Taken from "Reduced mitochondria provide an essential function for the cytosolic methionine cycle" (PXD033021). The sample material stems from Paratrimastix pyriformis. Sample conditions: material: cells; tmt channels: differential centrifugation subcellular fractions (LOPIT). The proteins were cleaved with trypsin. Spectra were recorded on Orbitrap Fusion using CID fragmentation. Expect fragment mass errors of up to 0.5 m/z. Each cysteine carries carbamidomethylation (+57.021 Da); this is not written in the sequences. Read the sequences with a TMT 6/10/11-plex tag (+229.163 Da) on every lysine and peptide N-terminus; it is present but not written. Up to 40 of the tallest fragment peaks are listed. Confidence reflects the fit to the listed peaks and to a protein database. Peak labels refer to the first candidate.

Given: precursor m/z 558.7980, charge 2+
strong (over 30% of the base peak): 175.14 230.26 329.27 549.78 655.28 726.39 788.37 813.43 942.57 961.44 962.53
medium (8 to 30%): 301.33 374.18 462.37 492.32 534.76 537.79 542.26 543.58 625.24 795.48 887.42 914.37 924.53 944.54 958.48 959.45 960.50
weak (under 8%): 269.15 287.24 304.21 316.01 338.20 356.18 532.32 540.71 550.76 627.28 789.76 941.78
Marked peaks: 175.14 (y1); 287.24 (y2-NH3); 301.33 (a1); 304.21 (y2); 329.27 (b1); 374.18 (y3-NH3); 462.37 (y4); 492.32 (b2); 549.78 (parent-H2O++); 625.24 (y5); 627.28 (a3); 655.28 (b3); 726.39 (b4); 788.37 (y6); 795.48 (b5-H2O); 813.43 (b5); 924.53 (b6-H2O); 942.57 (b6)
Likeliest peptide: VYYASER (99%)
Molecular formula: C48[13C]4H78N11[15N]O15 | Precursor error: +0.0 ppm | Bond coverage: 6 of 6 | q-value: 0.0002 | Source protein: 60S ribosome subunit biogenesis protein NIP7 homolog (PAPYR_4302, A0ABQ8UL82)